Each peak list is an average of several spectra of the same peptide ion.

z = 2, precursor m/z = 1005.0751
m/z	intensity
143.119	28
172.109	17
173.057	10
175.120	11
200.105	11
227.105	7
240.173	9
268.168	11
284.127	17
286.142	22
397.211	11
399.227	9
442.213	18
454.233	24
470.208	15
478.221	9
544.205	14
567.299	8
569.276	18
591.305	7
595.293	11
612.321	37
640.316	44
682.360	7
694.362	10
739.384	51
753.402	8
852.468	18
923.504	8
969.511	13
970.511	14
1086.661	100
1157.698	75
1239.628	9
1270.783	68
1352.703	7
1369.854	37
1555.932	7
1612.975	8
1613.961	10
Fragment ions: 175.120 is y1 +R | 1086.661 is y10 | 1157.698 is y11 +A | 1270.783 is y12 +I | 1369.854 is y13 +V | 1555.932 is y14 +W | 268.168 is b2 +(+57.02)-LP | 397.211 is b3 +E | 454.233 is b4 +G | 640.316 is b5 +W | 739.384 is b6 +V | 852.468 is b7 +I | 923.504 is b8 +A | 143.119 is a1 | 240.173 is a2 | 612.321 is a5 | 227.105 is int. PE | 284.127 is int. PEG | 470.208 is int. PEGW | 569.276 is int. PEGWV | 682.360 is int. PEGWVI
First choice: (+57.02)-LPEGWVIAPVSTVTTLIR
How sure: good, 90%
Competing matches: -
Chemical formula: C93H153N23O26
Intensity explained: 74%
Bonds covered: 8 of 17

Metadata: The sample comes from Escherichia coli. Acquired with HCD fragmentation.